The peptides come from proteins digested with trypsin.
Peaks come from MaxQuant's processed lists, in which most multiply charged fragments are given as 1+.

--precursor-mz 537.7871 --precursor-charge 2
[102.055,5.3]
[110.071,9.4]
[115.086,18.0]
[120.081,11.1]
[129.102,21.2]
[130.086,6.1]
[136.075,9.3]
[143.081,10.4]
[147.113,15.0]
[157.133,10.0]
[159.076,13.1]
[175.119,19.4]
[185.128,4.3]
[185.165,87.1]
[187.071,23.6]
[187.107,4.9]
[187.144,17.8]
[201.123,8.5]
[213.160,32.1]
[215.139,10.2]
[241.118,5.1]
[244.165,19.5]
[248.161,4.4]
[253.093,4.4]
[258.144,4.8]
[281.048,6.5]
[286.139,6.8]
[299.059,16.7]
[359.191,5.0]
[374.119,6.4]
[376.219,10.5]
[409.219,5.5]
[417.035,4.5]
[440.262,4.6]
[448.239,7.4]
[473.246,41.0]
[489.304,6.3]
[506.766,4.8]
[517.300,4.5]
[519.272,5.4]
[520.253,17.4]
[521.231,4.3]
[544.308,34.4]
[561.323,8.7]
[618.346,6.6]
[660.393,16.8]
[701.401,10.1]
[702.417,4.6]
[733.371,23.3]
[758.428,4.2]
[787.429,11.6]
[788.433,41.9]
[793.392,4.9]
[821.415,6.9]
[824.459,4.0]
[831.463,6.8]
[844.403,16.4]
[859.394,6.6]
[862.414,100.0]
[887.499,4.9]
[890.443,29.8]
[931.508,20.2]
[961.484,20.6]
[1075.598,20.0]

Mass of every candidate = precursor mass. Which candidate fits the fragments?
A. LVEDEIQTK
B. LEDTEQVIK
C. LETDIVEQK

A
b and y ions matched: 9 for A, 3 for B and 2 for C.

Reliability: 99%
Fragment ions:
102.055  immonium E
129.102  y1-H2O
130.086  y1-NH3
147.113  y1
185.165  a2
213.160  b2
248.161  y2
359.191  y3-NH3
374.119  EDE internal
376.219  y3
489.304  y4
618.346  y5
733.371  y6
844.403  y7-H2O
862.414  y7
961.484  y8